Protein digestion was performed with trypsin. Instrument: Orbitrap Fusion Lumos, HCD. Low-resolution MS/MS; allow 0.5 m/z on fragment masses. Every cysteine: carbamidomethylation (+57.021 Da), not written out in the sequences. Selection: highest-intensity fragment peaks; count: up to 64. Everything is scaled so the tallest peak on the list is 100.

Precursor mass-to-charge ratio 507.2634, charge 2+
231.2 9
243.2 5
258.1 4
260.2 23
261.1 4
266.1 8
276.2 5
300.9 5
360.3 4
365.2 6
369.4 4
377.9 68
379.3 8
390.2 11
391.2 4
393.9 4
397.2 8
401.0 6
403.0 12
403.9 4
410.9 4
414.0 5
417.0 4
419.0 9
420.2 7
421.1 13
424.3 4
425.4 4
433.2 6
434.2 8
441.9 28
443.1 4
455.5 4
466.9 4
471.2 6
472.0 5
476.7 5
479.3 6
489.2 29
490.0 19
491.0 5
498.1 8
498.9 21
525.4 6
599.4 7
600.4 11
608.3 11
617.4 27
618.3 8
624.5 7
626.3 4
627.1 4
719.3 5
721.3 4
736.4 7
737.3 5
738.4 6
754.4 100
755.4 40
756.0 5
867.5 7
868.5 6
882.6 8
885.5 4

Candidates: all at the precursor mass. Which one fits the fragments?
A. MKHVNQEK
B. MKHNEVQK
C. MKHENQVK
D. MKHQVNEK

D fits best. How many b and y ions does each candidate match? 13 for A, 9 for B, 9 for C and 16 for D.

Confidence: very high, 99%
Annotation: 243.2: b2-NH3 | 260.2: b2 | 276.2: y2 | 377.9: y6++ | 379.3: b3-H2O | 390.2: y3 | 391.2: y3 isotope | 397.2: b3 | 441.9: y7++ | 489.2: y4 | 525.4: b4 | 599.4: y5-H2O | 600.4: y5-NH3 | 617.4: y5 | 618.3: y5 isotope | 624.5: b5 | 721.3: b6-NH3 | 736.4: y6-H2O | 738.4: b6 | 754.4: y6 | 755.4: y6 isotope | 867.5: b7 | 882.6: y7